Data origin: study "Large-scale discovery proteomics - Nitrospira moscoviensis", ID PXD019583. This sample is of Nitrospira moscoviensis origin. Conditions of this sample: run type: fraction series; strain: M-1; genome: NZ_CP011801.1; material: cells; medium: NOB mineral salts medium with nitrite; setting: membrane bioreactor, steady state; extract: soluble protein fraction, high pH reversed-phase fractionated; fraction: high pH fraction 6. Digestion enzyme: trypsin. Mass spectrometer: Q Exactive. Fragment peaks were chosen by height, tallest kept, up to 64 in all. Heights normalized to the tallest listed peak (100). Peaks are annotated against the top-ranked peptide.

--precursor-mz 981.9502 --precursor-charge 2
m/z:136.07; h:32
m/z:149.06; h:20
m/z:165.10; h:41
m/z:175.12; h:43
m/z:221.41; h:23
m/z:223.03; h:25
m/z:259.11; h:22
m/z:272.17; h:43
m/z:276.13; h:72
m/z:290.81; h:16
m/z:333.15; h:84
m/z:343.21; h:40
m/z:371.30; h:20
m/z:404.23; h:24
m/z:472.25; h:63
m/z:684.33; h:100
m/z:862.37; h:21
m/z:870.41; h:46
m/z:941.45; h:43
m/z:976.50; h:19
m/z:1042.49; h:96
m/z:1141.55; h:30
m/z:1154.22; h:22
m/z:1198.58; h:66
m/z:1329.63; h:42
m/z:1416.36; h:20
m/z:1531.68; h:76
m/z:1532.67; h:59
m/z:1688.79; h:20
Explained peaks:
  175.12 y1 +R
  272.17 y2 +P
  343.21 y3 +A
  472.25 y4 +E
  684.33 y6 +PD
  870.41 y7 +W
  941.45 y8 +A
  1042.49 y9 +T
  1141.55 y10 +V
  1198.58 y11 +G
  1329.63 y12 +M
  1531.68 y14 +SD
  276.13 b2 +FQ
  333.15 b3 +G
  259.11 b2-NH3
Call: FQGVSDMGVTAWPDEAPR
Chance of being right: 0.99
Competing matches: n/a
Modified residues: none
Elemental formula: C86H127N23O28S
Theoretical neutral mass: 1961.8942 Da
Mass error: -4.2 ppm
Bond coverage: 14 of 17
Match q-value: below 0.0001
Organism: Nitrospira moscoviensis
Precursor neutral mass: 1961.886 Da
Order taken from the database: F1-Q2, S5-D6, P13-D14